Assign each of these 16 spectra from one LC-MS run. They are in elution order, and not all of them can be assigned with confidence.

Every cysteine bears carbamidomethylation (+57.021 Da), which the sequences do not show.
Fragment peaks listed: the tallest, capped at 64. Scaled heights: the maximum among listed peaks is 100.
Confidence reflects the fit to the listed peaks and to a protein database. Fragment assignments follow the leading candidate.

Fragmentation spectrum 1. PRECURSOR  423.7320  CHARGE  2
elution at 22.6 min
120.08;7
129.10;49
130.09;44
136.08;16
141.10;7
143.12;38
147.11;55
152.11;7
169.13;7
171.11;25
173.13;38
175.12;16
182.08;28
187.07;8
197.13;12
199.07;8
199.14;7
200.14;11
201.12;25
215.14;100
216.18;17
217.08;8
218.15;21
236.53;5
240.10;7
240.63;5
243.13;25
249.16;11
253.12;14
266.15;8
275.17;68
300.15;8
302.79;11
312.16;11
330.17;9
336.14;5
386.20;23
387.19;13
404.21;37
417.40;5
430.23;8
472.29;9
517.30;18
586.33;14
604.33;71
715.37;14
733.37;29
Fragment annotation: 147.11 -> y1 +K, 218.15 -> y2 +A, 275.17 -> y3 +G, 404.21 -> y4 +E, 517.30 -> y5 +L, 604.33 -> y6 +S, 733.37 -> y7 +E, 243.13 -> b2 +LE, 330.17 -> b3 +S, 129.10 -> y1-H2O, 130.09 -> y1-NH3, 200.14 -> y2-H2O, 201.12 -> y2-NH3, 386.20 -> y4-H2O, 387.19 -> y4-NH3, 715.37 -> y7-H2O, 312.16 -> b3-H2O, 215.14 -> a2, 187.07 -> int(EG), 199.07 -> int(ES-H2O), 217.08 -> int(ES), 300.15 -> int(LEG)
First choice: LESLEGAK
Probability correct: 99%
Other candidates: none found
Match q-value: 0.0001 | From protein: Pyruvate dehydrogenase E1 component (aceE, B4F0Y8) | Organism: Proteus mirabilis

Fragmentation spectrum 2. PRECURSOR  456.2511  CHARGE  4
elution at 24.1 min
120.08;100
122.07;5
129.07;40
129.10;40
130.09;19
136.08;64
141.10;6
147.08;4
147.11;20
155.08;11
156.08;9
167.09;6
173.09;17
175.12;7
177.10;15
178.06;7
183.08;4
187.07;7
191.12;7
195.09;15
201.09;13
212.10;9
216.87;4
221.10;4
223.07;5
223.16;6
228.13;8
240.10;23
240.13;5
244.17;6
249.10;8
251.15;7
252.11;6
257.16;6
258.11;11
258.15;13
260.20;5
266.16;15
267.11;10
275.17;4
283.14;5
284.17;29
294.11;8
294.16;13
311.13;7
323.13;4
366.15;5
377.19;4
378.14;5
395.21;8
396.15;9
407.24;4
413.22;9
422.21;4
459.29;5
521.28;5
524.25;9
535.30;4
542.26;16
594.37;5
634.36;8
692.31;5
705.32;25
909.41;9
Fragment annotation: 147.11 -> y1 +K, 275.17 -> y2 +Q, 459.29 -> y4 +AL, 294.16 -> b3 +VGH, 407.24 -> b4 +L, 521.28 -> b5 +N, 634.36 -> b6 +L, 130.09 -> y1-NH3, 257.16 -> y2-H2O, 258.15 -> y2-NH3, 129.10 -> a2, 266.16 -> a3
First choice: VGHLNLVHNNHQALQK
Probability correct: 90%
Other candidates: none found
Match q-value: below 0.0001 | From protein: N5-carboxyaminoimidazole ribonucleotide synthase (purK, B4F1N0) | Organism: Proteus mirabilis
Probable co-eluting peptide: EQAEGFYEEHK, charge 3, m/z 456.20; its peaks: 258.11 -> b2, 284.17 -> y2, 413.22 -> y3, 542.26 -> y4, 705.32 -> y5, 909.41 -> y7

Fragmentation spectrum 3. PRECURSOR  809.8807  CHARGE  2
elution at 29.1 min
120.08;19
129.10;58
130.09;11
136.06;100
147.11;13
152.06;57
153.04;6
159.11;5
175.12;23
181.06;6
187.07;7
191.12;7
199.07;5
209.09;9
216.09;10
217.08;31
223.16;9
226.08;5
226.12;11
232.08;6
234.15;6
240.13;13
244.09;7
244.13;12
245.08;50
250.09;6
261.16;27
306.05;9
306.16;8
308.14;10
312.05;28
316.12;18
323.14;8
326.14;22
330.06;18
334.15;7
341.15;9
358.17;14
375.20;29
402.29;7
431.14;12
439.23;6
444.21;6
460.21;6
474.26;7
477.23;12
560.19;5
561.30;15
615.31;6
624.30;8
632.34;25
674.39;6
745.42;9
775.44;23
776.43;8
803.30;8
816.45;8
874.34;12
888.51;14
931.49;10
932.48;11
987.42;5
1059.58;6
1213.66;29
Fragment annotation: 147.11 -> y1 +K, 261.16 -> y2 +N, 375.20 -> y3 +N, 474.26 -> y4 +V, 561.30 -> y5 +S, 632.34 -> y6 +A, 745.42 -> y7 +I, 816.45 -> y8 +A, 931.49 -> y9 +D, 1059.58 -> y10 +K, 245.08 -> b2 +DE, 316.12 -> b3 +A, 431.14 -> b4 +D, 560.19 -> b5 +E, 803.30 -> b7 +KD, 874.34 -> b8 +A, 987.42 -> b9 +I, 129.10 -> y1-H2O, 130.09 -> y1-NH3, 244.13 -> y2-NH3, 358.17 -> y3-NH3, 615.31 -> y6-NH3, 217.08 -> a2, 444.21 -> int(ADEK), 932.48 -> y9 isotope
First choice: DEADEKDAIASVNNK
Probability correct: 99%
Other candidates: none found
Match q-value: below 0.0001 | From protein: 30S ribosomal protein S1 (rpsA, B4ET27) | Organism: Proteus mirabilis

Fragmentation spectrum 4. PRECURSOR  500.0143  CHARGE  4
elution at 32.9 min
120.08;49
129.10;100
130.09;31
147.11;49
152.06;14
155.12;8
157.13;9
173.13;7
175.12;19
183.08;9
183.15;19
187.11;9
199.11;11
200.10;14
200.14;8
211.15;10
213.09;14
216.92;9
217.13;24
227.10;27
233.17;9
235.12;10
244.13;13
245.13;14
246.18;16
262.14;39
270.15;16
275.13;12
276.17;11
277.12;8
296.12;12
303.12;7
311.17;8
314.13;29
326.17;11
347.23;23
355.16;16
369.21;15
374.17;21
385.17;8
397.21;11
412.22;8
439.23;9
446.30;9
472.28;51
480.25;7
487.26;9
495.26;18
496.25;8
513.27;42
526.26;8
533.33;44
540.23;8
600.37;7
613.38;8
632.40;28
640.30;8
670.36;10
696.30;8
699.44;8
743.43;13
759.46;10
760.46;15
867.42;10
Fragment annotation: 147.11 -> y1 +K, 262.14 -> y2 +D, 472.28 -> y4 +PI, 600.37 -> y5 +K, 699.44 -> y6 +V, 200.10 -> b2 +AQ, 129.10 -> y1-H2O, 130.09 -> y1-NH3, 244.13 -> y2-H2O, 183.08 -> b2-NH3, 374.17 -> int(PFE), 487.26 -> int(PFEI), 120.08 -> immonium F
First choice: AQNSHHHPFEIVKPIDK
Probability correct: 90%
Other candidates: none found
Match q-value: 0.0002 | From protein: Type VI secretion system tube protein Hcp (PMI2812, B4EZ52) | Organism: Proteus mirabilis

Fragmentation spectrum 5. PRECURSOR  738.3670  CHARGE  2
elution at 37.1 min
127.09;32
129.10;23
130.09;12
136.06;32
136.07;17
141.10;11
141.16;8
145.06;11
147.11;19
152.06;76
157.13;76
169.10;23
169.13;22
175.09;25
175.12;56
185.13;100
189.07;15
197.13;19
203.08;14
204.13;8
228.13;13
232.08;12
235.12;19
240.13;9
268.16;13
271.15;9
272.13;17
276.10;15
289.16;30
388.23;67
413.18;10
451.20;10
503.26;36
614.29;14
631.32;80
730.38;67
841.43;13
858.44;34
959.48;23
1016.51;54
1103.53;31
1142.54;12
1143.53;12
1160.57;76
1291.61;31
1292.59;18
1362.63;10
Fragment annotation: 175.12 -> y1 +R, 289.16 -> y2 +N, 388.23 -> y3 +V, 503.26 -> y4 +D, 631.32 -> y5 +Q, 730.38 -> y6 +V, 858.44 -> y7 +Q, 1016.51 -> y9 +GT, 1160.57 -> y11 +GS, 1291.61 -> y12 +M, 185.13 -> b2 +IA, 272.13 -> y2-NH3, 614.29 -> y5-NH3, 1143.53 -> y11-NH3, 157.13 -> a2, 145.06 -> int(GS), 175.09 -> int(AM-CO), 189.07 -> int(MG), 203.08 -> int(AM), 228.13 -> int(QV), 276.10 -> int(MGS)
First choice: IAMGSGTQVQDVNR
Probability correct: 99%
Other candidates: none found
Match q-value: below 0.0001 | From protein: Signal recognition particle protein (ffh, B4EUW3) | Organism: Proteus mirabilis

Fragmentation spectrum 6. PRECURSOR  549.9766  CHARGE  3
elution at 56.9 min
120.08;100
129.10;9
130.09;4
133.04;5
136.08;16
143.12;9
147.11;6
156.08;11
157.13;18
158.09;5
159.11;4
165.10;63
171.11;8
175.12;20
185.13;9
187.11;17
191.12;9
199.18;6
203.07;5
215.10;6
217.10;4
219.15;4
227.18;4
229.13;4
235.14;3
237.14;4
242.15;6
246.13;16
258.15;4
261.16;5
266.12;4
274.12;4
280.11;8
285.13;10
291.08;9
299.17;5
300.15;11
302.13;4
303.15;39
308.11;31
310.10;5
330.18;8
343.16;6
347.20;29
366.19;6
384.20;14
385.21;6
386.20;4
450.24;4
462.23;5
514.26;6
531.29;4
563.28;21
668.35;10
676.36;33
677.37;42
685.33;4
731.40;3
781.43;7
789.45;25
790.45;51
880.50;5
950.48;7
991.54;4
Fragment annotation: 147.11 -> y1 +K, 531.29 -> y4 +QQQ, 668.35 -> y5 +H, 781.43 -> y6 +L, 880.50 -> y7 +V, 185.13 -> b2 +LA, 300.15 -> b3 +D, 129.10 -> y1-H2O, 130.09 -> y1-NH3, 258.15 -> y2-NH3, 386.20 -> y3-NH3, 514.26 -> y4-NH3, 991.54 -> y8-NH3, 157.13 -> a2
First choice: LADVAGIQVLHQQQK
Probability correct: 90%
Other candidates: none found
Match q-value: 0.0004 | From protein: Acetolactate synthase isozyme II small subunit (ilvM, B4F1U1) | Organism: Proteus mirabilis
Probable co-eluting peptide: FCIITDTAR, charge 2, m/z 548.78; its peaks: 175.12 -> y1, 308.11 -> b2, 347.20 -> y3, 462.23 -> y4, 563.28 -> y5, 676.36 -> y6, 789.45 -> y7

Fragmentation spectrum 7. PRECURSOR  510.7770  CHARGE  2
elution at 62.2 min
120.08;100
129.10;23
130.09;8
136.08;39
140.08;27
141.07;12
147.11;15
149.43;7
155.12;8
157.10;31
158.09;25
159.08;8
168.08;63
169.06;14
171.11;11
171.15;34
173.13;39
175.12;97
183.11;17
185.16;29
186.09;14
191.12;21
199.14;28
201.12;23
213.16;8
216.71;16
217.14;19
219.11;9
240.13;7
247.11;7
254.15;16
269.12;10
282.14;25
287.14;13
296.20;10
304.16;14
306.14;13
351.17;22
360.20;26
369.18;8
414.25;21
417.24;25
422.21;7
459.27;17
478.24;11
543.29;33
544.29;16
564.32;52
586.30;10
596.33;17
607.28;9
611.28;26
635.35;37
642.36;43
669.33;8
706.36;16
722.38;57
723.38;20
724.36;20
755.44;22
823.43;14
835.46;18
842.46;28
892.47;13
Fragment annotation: 175.12 -> y1 +R, 304.16 -> y2 +E, 417.24 -> y3 +I, 564.32 -> y4 +F, 635.35 -> y5 +A, 722.38 -> y6 +S, 835.46 -> y7 +L, 186.09 -> b2 +QG, 287.14 -> y2-NH3, 168.08 -> b2-H2O, 169.06 -> b2-NH3, 282.14 -> b3-NH3, 369.18 -> b4-NH3, 586.30 -> b6-H2O, 158.09 -> a2, 141.07 -> int(SA-H2O), 159.08 -> int(SA), 171.11 -> int(GL), 173.13 -> int(LS-CO), 183.11 -> int(LS-H2O), 191.12 -> int(AF-CO), 201.12 -> int(LS), 219.11 -> int(AF), 306.14 -> int(SAF), 120.08 -> immonium F
First choice: QGLSAFIER
Probability correct: 99%
Other candidates: none found
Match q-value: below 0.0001 | From protein: Bifunctional ligase/repressor BirA (birA, B4F1H8) | Organism: Proteus mirabilis

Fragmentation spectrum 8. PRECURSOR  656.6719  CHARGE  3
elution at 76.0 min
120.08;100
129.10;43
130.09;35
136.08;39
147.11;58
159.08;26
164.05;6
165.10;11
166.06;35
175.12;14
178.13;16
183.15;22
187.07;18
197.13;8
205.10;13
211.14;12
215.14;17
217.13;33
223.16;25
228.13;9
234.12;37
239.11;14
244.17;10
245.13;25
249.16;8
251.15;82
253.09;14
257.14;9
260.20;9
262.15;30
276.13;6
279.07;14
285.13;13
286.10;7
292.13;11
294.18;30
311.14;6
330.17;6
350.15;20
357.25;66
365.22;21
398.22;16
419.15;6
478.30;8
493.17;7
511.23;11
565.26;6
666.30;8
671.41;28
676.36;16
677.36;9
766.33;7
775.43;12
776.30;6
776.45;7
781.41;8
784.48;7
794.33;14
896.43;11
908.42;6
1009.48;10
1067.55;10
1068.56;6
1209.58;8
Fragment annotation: 147.11 -> y1 +K, 260.20 -> y2 +L, 357.25 -> y3 +P, 671.41 -> y7, 784.48 -> y8 +I, 775.43 -> y14^2+, 187.07 -> b2 +DA, 794.33 -> b7, 511.23 -> b9^2+ +IN, 129.10 -> y1-H2O, 130.09 -> y1-NH3, 159.08 -> a2, 766.33 -> a7, 136.08 -> immonium Y
First choice: DAMTHTHINYIGSGLPLK
Probability correct: 99%
Other candidates: none found
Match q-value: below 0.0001 | From protein: Aldehyde ferredoxin oxidoreductase (PMI0069, B4EU06) | Organism: Proteus mirabilis

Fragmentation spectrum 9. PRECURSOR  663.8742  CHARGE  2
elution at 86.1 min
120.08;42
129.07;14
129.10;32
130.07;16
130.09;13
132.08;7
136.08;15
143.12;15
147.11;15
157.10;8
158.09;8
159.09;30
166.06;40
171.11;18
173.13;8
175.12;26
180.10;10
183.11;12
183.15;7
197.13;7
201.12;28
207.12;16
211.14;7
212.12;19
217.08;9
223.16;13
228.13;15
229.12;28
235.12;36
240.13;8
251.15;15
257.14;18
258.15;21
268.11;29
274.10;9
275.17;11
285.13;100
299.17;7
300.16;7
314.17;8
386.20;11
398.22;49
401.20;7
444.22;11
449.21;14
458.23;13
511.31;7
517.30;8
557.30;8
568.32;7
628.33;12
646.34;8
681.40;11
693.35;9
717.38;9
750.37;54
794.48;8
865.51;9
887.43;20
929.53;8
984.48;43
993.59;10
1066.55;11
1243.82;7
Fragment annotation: 147.11 -> y1 +K, 275.17 -> y2 +Q, 517.30 -> y4 +LE, 646.34 -> y5 +E, 717.38 -> y6 +A, 929.53 -> y8 +LV, 285.13 -> b2 +FH, 398.22 -> b3 +L, 511.31 -> b4 +L, 681.40 -> b6 +VA, 129.10 -> y1-H2O, 130.09 -> y1-NH3, 258.15 -> y2-NH3, 386.20 -> y3-H2O, 628.33 -> y5-H2O, 257.14 -> a2, 300.16 -> int(VAE), 314.17 -> int(AEL), 120.08 -> immonium F
First choice: FHLLVAELEQK
Probability correct: 99%
Other candidates: none found
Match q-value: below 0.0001 | From protein: Acetyltransferase (PMI0634, B4ESX4) | Organism: Proteus mirabilis
Probable co-eluting peptide: IDIPHGNAWFR, charge 2, m/z 663.34; its peaks: 175.12 -> y1, 229.12 -> b2, 693.35 -> y5, 750.37 -> y6, 887.43 -> y7, 984.48 -> y8

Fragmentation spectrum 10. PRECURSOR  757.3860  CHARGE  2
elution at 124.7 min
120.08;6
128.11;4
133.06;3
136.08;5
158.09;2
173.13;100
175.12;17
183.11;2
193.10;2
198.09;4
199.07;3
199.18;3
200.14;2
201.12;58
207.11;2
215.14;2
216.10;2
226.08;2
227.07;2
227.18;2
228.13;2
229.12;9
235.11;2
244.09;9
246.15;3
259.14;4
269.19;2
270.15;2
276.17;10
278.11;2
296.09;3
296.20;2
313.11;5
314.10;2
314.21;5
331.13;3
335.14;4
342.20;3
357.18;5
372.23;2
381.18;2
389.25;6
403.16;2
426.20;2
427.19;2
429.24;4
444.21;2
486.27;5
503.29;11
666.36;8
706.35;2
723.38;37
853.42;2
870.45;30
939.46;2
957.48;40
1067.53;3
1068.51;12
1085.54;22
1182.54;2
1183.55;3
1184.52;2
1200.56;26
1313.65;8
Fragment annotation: 175.12 -> y1 +R, 276.17 -> y2 +T, 389.25 -> y3 +L, 503.29 -> y4 +N, 666.36 -> y5 +Y, 723.38 -> y6 +G, 870.45 -> y7 +F, 957.48 -> y8 +S, 1085.54 -> y9 +Q, 1200.56 -> y10 +D, 1313.65 -> y11 +L, 201.12 -> b2 +SL, 314.21 -> b3 +L, 429.24 -> b4 +D, 158.09 -> y1-NH3, 259.14 -> y2-NH3, 372.23 -> y3-NH3, 486.27 -> y4-NH3, 706.35 -> y6-NH3, 853.42 -> y7-NH3, 939.46 -> y8-H2O, 1067.53 -> y9-H2O, 1068.51 -> y9-NH3, 1183.55 -> y10-NH3, 183.11 -> b2-H2O, 296.20 -> b3-H2O, 173.13 -> a2, 198.09 -> int(QS-H2O), 199.18 -> int(LL-CO), 200.14 -> int(NL-CO), 207.11 -> int(SF-CO), 215.14 -> int(LT), 216.10 -> int(QS), 227.18 -> int(LL), 228.13 -> int(NL), 229.12 -> int(LD), 235.11 -> int(SF), 244.09 -> int(DQ), 278.11 -> int(YN), 313.11 -> int(DQS-H2O), 331.13 -> int(DQS), 335.14 -> int(GYN), 342.20 -> int(LLD), 357.18 -> int(LDQ), 444.21 -> int(LDQS), 120.08 -> immonium F, 136.08 -> immonium Y
First choice: SLLDQSFGYNLTR
Probability correct: 99%
Other candidates: none found
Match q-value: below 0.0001 | From protein: DNA topoisomerase (traE, B1VJ64) | Organism: Proteus mirabilis

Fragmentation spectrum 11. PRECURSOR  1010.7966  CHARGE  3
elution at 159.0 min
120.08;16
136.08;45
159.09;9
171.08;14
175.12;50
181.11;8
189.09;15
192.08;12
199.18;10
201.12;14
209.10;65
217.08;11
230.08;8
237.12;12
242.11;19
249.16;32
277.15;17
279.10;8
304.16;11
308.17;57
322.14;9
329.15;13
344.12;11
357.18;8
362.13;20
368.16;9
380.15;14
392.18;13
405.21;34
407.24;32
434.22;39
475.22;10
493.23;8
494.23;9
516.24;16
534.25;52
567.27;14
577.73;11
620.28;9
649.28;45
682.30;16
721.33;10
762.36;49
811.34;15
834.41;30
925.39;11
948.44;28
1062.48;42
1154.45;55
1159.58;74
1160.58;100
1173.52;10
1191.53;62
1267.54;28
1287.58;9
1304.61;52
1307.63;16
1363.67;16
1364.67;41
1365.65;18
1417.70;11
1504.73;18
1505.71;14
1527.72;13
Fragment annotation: 175.12 -> y1 +R, 304.16 -> y2 +E, 405.21 -> y3 +T, 534.25 -> y4 +E, 649.28 -> y5 +D, 762.36 -> y6 +I, 948.44 -> y7 +W, 1062.48 -> y8 +N, 1191.53 -> y9 +E, 1304.61 -> y10 +I, 1417.70 -> y11 +L, 1504.73 -> y12 +S, 209.10 -> b2 +AH, 308.17 -> b3 +V, 407.24 -> b4 +V, 567.27 -> b5 +C, 682.30 -> b6 +D, 811.34 -> b7 +E, 925.39 -> b8 +N, 1154.45 -> b10 +ND, 577.73 -> b10^2+, 1267.54 -> b11 +I, 516.24 -> y4-H2O, 1173.52 -> y9-H2O, 1287.58 -> y10-NH3, 181.11 -> a2, 171.08 -> int(ST-H2O), 189.09 -> int(ST), 201.12 -> int(IS), 230.08 -> int(ND), 344.12 -> int(NND), 357.18 -> int(IEN), 159.09 -> immonium W
First choice: AHVVCDENNDISTASLIENWIDETER
Probability correct: 99%
Other candidates: none found
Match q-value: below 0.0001 | From protein: Ferritin-like protein (PMI1804, B4EZH1) | Organism: Proteus mirabilis
Probable co-eluting peptide: LYDTYGFPLDLTADVCR, charge 2, m/z 1009.98; its peaks: 277.15 -> b2, 392.18 -> b3, 434.22 -> y3, 493.23 -> b4, 620.28 -> y5, 721.33 -> y6, 834.41 -> y7, 1159.58 -> y10, 1363.67 -> y12

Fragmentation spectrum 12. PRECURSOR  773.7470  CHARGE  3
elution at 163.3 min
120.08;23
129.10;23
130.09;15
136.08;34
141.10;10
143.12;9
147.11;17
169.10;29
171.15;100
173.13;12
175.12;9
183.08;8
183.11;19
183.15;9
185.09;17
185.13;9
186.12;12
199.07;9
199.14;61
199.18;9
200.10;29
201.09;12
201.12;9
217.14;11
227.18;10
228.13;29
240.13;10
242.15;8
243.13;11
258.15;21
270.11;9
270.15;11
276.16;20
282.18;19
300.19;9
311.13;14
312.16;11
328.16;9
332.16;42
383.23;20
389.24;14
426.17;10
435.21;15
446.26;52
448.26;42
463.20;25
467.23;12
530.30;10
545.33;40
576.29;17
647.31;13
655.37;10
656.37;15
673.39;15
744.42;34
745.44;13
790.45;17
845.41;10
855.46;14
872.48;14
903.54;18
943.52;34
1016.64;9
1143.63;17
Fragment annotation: 147.11 -> y1 +K, 276.16 -> y2 +E, 389.24 -> y3 +I, 446.26 -> y4 +G, 545.33 -> y5 +V, 673.39 -> y6 +Q, 744.42 -> y7 +A, 872.48 -> y8 +Q, 943.52 -> y9 +A, 1143.63 -> y11 +SI, 199.14 -> b2 +VV, 300.19 -> b3 +T, 129.10 -> y1-H2O, 130.09 -> y1-NH3, 258.15 -> y2-H2O, 655.37 -> y6-H2O, 656.37 -> y6-NH3, 855.46 -> y8-NH3, 282.18 -> b3-H2O, 383.23 -> b4-H2O, 845.41 -> b8-H2O, 171.15 -> a2, 141.10 -> int(PA-CO), 169.10 -> int(PA), 173.13 -> int(VT-CO), 183.08 -> int(AE-H2O), 183.11 -> int(VT-H2O), 185.13 -> int(LA), 200.10 -> int(AQ), 201.09 -> int(AE), 201.12 -> int(VT), 228.13 -> int(QV), 243.13 -> int(IE), 270.15 -> int(TPA), 328.16 -> int(QAQ), 332.16 -> int(PAY), 463.20 -> int(PAYM), 576.29 -> int(PAYML), 136.08 -> immonium Y
First choice: VVTTPAYMLAESIAQAQVGIEK
Probability correct: 99%
Other candidates: none found
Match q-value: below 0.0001 | From protein: Glyoxalase (elbB, B4EXM9) | Organism: Proteus mirabilis

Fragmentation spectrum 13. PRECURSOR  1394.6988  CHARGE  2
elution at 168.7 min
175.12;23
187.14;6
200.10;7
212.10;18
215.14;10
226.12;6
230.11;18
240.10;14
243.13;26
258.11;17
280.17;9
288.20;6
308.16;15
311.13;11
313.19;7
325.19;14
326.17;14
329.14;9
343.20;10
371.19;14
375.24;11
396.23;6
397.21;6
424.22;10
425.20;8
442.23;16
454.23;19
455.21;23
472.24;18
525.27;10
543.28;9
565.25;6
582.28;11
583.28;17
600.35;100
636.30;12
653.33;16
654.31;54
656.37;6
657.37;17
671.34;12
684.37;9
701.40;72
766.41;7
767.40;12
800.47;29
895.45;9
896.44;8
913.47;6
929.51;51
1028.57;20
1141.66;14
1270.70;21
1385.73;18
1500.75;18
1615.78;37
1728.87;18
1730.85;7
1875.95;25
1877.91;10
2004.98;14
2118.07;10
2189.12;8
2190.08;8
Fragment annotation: 175.12 -> y1 +R, 288.20 -> y2 +I, 375.24 -> y3 +S, 600.35 -> y5 +PQ, 701.40 -> y6 +T, 800.47 -> y7 +V, 929.51 -> y8 +E, 1028.57 -> y9 +V, 1141.66 -> y10 +L, 1270.70 -> y11 +E, 1385.73 -> y12 +D, 1500.75 -> y13 +D, 1615.78 -> y14 +D, 1728.87 -> y15 +I, 1875.95 -> y16 +F, 2004.98 -> y17 +E, 2118.07 -> y18 +L, 2189.12 -> y19 +A, 230.11 -> b2 +QT, 343.20 -> b3 +L, 472.24 -> b4 +E, 671.34 -> b6 +QA, 913.47 -> b8 +LE, 684.37 -> y6-NH3, 212.10 -> b2-H2O, 325.19 -> b3-H2O, 326.17 -> b3-NH3, 454.23 -> b4-H2O, 455.21 -> b4-NH3, 582.28 -> b5-H2O, 653.33 -> b6-H2O, 654.31 -> b6-NH3, 766.41 -> b7-H2O, 767.40 -> b7-NH3, 895.45 -> b8-H2O, 896.44 -> b8-NH3, 187.14 -> int(TL-CO), 200.10 -> int(QA), 215.14 -> int(TL), 226.12 -> int(PQ), 240.10 -> int(EQ-H2O), 243.13 -> int(LE), 258.11 -> int(EQ), 311.13 -> int(EQA-H2O), 313.19 -> int(QAL), 329.14 -> int(EQA), 371.19 -> int(LEQ), 442.23 -> int(LEQA)
First choice: QTLEQALEFIDDDELVEVTPQSIR
Probability correct: 99%
Other candidates: none found
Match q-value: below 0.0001 | From protein: Large ribosomal subunit assembly factor BipA (typA, B4EZC1) | Organism: Proteus mirabilis

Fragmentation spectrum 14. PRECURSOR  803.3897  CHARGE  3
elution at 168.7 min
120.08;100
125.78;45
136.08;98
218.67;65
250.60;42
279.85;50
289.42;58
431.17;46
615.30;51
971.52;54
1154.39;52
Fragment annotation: 971.52 -> y9, 615.30 -> b6, 120.08 -> immonium F
First choice: AITEEAETCADFVLDSLADLPK
Probability correct: 60%
Other candidates: none found

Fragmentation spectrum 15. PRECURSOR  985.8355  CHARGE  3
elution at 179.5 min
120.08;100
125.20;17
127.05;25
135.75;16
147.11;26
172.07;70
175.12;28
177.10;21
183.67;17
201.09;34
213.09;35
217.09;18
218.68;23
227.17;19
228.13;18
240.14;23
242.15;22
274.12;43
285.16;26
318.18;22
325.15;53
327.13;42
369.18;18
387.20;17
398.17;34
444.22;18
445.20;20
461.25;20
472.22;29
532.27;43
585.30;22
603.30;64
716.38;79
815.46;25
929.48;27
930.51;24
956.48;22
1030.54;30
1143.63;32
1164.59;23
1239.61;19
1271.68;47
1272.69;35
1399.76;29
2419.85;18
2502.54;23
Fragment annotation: 175.12 -> y1 +R, 532.27 -> y4 +GHY, 603.30 -> y5 +A, 716.38 -> y6 +L, 815.46 -> y7 +V, 929.48 -> y8 +N, 1030.54 -> y9 +T, 1143.63 -> y10 +L, 1271.68 -> y11 +Q, 1399.76 -> y12 +Q, 172.07 -> b2 +GN, 285.16 -> b3 +L, 325.15 -> b4-NH3, 472.22 -> b5-NH3, 585.30 -> b6-NH3, 213.09 -> int(DP), 228.13 -> int(NL), 242.15 -> int(LQ), 318.18 -> int(LGF), 327.13 -> int(PDN), 398.17 -> int(PDNA), 120.08 -> immonium F
First choice: GNLGFLTDLDPDNALQQLTNVLAGHYR
Probability correct: 90%
Other candidates: none found
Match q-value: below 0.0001 | From protein: NAD kinase (nadK, B4F060) | Organism: Proteus mirabilis

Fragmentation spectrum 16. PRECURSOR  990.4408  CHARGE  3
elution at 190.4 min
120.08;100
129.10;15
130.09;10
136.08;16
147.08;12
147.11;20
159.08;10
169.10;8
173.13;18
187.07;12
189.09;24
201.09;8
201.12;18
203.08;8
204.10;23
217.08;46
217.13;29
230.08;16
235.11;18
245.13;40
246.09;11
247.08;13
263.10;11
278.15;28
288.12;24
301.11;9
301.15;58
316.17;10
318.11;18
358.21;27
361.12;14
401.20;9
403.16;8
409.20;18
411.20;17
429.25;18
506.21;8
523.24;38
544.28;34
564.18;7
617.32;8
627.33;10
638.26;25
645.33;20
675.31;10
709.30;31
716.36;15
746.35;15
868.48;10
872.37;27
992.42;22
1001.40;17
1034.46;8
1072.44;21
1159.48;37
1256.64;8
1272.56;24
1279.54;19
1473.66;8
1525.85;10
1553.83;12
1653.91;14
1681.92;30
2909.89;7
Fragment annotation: 147.11 -> y1 +K, 278.15 -> y2 +M, 409.20 -> y3 +M, 523.24 -> y4 +N, 638.26 -> y5 +D, 709.30 -> y6 +A, 872.37 -> y7 +Y, 1001.40 -> y8 +E, 1072.44 -> y9 +A, 1159.48 -> y10 +S, 1272.56 -> y11 +L, 217.08 -> b2 +SE, 288.12 -> b3 +A, 645.33 -> b6 +PFL, 716.36 -> b7 +A, 1279.54 -> b12, 129.10 -> y1-H2O, 130.09 -> y1-NH3, 506.21 -> y4-NH3, 189.09 -> a2, 159.08 -> int(AS), 169.10 -> int(AP), 173.13 -> int(SI-CO), 187.07 -> int(AD), 201.09 -> int(EA), 201.12 -> int(SI), 203.08 -> int(MA), 217.13 -> int(PF-CO), 230.08 -> int(DN), 235.11 -> int(YA), 245.13 -> int(PF), 246.09 -> int(NM), 247.08 -> int(DM), 263.10 -> int(DF), 301.11 -> int(ADN), 316.17 -> int(APF), 318.11 -> int(ADM), 358.21 -> int(PFL), 361.12 -> int(DNM), 401.20 -> int(LSAE), 429.25 -> int(APFL), 544.28 -> int(PFLAD), 120.08 -> immonium F, 136.08 -> immonium Y
First choice: SEAPFLADMAMDFASILSAEYADNMMK
Probability correct: 99%
Other candidates: none found
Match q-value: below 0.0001 | From protein: Dipeptide ABC transporter, substrate-binding protein (dppA, B4EZ87) | Organism: Proteus mirabilis

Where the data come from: The study covers Candida albicans and Proteus mirabilis HI4320. Experimental condition: strain: HI4320; medium: KBM cell culture medium; treatment: none (unconditioned medium); time: 5 h. Digest: trypsin. Data acquired on Q Exactive HF.